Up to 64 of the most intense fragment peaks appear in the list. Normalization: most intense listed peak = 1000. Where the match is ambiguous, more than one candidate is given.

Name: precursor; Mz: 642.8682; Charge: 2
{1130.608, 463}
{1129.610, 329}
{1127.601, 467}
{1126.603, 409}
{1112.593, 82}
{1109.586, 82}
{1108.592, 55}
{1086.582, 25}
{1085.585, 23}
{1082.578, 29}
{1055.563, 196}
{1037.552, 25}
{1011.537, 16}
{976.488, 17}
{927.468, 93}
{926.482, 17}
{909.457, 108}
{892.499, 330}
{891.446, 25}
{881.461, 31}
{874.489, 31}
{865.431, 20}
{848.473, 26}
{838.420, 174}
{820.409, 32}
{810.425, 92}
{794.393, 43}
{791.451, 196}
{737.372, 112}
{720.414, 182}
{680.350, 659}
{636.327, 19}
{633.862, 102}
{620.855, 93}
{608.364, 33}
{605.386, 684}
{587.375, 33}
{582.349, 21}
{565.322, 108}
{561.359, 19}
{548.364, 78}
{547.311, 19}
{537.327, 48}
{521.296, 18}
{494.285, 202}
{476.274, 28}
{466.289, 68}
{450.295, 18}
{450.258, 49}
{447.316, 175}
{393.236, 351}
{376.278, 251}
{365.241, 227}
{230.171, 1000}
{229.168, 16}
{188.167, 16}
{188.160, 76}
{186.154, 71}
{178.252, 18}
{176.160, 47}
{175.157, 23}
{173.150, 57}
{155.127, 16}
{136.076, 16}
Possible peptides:
* [TMT6plex]-YTADGTAK[TMT6plex] - 0.99
Modifications: a TMT 6/10/11-plex tag on the N-terminus and a TMT 6/10/11-plex tag on K8
Calculated mass: 1283.7127 Da
Precursor mass error: +7.1 ppm
Explained intensity: 64%
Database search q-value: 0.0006
Protein: Putative cell wall binding repeat 2-containing protein (Dhaf_4483, B8FWI6)
Location: 1055-1062
Species: Desulfitobacterium hafniense
Precursor neutral mass: 1283.722 Da
Stretches of unproven order: none
Ions assigned:
136.076 immonium Y
230.171 intact tag
365.241 a1+
376.278 y1+
393.236 b1+
447.316 y2+
466.289 a2+
476.274 b2-H2O+
494.285 b2+
537.327 a3+
547.311 b3-H2O+
548.364 y3+
565.322 b3+
587.375 y4-H2O+
605.386 y4+
633.862 precursor-H2O++
680.350 b4+
720.414 y5+
737.372 b5+
791.451 y6+
810.425 a6+
820.409 b6-H2O+
838.420 b6+
874.489 y7-H2O+
881.461 a7+
891.446 b7-H2O+
892.499 y7+
909.457 b7+

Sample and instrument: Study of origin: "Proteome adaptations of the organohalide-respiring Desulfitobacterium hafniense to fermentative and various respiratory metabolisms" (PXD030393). Organism(s): Desulfitobacterium hafniense DCB-2. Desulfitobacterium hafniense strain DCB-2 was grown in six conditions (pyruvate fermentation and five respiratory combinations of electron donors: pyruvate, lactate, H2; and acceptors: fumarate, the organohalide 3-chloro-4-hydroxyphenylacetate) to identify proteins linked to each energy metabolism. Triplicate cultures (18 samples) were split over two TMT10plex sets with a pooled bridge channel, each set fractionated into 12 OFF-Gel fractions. Enzyme: trypsin. Tandem mass spectra were obtained on Orbitrap Fusion Lumos by means of HCD fragmentation.